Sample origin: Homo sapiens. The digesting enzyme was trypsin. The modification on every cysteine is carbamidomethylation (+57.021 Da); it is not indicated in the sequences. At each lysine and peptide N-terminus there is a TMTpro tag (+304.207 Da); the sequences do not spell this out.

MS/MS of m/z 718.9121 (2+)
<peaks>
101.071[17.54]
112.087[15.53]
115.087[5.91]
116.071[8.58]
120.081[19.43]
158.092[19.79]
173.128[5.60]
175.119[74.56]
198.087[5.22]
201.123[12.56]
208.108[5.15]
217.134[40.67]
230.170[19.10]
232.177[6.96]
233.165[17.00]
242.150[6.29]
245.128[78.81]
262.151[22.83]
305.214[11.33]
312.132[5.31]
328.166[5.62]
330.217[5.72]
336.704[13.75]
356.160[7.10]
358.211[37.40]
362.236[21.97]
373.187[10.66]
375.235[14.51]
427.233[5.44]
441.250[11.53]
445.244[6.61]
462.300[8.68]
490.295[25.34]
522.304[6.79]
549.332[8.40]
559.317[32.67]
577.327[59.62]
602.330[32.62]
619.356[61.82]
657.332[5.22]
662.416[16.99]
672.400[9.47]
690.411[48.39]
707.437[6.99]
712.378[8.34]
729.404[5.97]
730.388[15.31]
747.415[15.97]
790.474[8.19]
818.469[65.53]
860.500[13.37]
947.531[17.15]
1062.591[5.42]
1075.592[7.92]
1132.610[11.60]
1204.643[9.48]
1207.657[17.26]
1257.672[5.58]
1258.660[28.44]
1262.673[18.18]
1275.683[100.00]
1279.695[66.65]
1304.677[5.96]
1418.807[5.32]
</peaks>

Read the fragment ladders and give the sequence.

Precursor: m/z 718.9121; charge: 2+; neutral mass: 1435.810 Da.

The y series is read from the C-terminus and starts from water plus a proton (19.018):
y1 175.119: +156.101 = R
y2 262.151: +87.032 = S
y3 375.235: +113.084 = L/I
y4 522.304: +147.069 = F
y5 619.356: +97.052 = P
y6 747.415: +128.059 = Q
y7 860.500: +113.085 = L/I
y8 947.531: +87.031 = S
y9 1075.592: +128.061 = Q
The last y ion falls 361.22 short of MH+, which corresponds to G with the terminal +304.21

b ions, from the N-terminus, starting at a proton (1.007):
b1 362.236: +361.229 = G with the terminal +304.21
b2 490.295: +128.059 = Q
b3 577.327: +87.032 = S
b4 690.411: +113.084 = L/I
b5 818.469: +128.058 = Q
b7 1062.591: +244.122 = perhaps F + P, or L/I + M (order unknown)
The whole peptide (MH+ - H2O) lies 356.22 above the last b ion, matching a gap, not read here

Match = GQSIQPFISR, mass (calc.) = 1435.811 Da. The ladders do not distinguish L from I.

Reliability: 0.99
Fragment matches: {"y1": 175.12, "y2": 262.15, "y3": 375.24, "y4": 522.30, "y5": 619.36, "y6": 747.42, "y7": 860.50, "y8": 947.53, "y9": 1075.59, "b1": 362.24, "b2": 490.30, "b3": 577.33, "b4": 690.41, "b5": 818.47, "b7": 1062.59, "y1-NH3": 158.09, "y3-NH3": 358.21, "y5-NH3": 602.33, "y6-H2O": 729.40, "y6-NH3": 730.39, "b3-H2O": 559.32, "b4-H2O": 672.40, "a2": 462.30, "a3": 549.33, "a4": 662.42, "a5": 790.47, "int SI-CO": 173.13, "int SI": 201.12, "int PF-CO": 217.13, "int IQ": 242.15, "int PF": 245.13, "int QPF": 373.19, "int PFIS": 445.24, "Q immonium": 101.07, "R-NH3 immonium": 112.09, "F immonium": 120.08, "whole tag": 305.21}